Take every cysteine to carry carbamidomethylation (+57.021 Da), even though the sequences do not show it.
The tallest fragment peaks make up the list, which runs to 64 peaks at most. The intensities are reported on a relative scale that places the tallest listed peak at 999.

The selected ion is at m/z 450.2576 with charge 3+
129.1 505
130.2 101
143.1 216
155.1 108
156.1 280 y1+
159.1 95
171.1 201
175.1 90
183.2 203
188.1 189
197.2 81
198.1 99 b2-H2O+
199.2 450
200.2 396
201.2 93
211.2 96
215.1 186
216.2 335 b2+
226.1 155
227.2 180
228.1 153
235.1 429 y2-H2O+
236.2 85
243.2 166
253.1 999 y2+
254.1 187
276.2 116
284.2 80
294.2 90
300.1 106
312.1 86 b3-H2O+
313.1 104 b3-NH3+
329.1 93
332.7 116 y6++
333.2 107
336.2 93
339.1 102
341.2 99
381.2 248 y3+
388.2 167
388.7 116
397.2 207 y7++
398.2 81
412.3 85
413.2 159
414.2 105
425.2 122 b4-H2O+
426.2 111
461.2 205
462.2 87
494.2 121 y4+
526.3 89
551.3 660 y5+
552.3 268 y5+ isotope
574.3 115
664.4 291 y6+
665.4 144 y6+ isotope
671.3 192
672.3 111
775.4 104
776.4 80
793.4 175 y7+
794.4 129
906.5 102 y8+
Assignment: NTNLLELGLKPH (99%)
PTMs: none
Molecular formula: C60H101N17O18
Precursor mass error: -0.1 ppm
Share of listed intensity explained: 41%
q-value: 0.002
From protein: UDP-sulfoquinovose synthase (Tery_0398, Q119G0)
Residues: 343-354
Organism: Trichodesmium erythraeum
Peptide ends: one end was not made by the enzyme
Order not shown by the fragments: N1-T2, N3-L4

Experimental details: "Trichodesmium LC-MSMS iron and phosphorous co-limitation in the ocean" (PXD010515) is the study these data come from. The sample derives from Trichodesmium erythraeum IMS101. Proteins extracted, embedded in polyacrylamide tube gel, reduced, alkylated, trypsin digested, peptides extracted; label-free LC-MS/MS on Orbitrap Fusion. Digestion: trypsin. Acquisition was done on Orbitrap Fusion. Fragment m/z values are accurate only to about 0.5.